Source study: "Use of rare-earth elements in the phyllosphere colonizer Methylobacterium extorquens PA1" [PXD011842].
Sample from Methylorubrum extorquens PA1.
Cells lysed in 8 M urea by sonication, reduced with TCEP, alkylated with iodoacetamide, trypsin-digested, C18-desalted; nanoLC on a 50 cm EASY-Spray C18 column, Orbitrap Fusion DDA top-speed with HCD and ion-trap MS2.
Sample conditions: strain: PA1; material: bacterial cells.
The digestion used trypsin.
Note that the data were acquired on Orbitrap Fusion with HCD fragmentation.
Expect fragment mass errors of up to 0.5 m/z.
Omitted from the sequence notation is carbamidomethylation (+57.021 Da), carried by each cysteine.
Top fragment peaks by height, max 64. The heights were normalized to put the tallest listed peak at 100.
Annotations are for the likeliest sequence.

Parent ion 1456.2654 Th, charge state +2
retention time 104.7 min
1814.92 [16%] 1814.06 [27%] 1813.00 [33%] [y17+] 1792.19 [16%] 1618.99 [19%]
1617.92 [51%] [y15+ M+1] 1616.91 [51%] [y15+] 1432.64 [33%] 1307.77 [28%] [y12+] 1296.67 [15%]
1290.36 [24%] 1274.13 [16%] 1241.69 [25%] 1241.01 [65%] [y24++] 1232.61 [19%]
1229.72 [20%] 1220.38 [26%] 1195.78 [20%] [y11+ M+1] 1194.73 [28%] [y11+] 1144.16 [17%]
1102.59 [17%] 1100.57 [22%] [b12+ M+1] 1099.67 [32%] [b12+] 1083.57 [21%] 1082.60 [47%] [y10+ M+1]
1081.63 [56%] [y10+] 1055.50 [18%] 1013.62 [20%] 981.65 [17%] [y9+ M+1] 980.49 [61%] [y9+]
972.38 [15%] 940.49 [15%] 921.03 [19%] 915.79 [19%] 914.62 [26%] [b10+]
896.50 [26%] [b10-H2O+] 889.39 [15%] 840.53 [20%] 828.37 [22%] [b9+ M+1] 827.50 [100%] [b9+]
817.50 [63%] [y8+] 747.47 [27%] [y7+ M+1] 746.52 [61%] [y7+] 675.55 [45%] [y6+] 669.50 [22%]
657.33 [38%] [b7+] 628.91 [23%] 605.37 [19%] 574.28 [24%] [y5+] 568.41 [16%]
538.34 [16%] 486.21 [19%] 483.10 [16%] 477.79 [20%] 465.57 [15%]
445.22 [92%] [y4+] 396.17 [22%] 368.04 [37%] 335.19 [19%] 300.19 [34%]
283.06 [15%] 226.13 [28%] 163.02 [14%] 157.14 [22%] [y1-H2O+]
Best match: AASSDPQGLSGQPVPLVLITYAATEGNVR (confidence 0.99)
Chemical formula: C127H207N35O43
Calculated monoisotopic mass: 2910.5087 Da
Precursor mass error: +2.6 ppm
Backbone bonds with an ion: 15 of 28
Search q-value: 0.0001
Order not fixed by the main ion series: A1-D5, P6-Q7, G8-L9, G11-Q12, P13-V14, P15-V17, G26-R29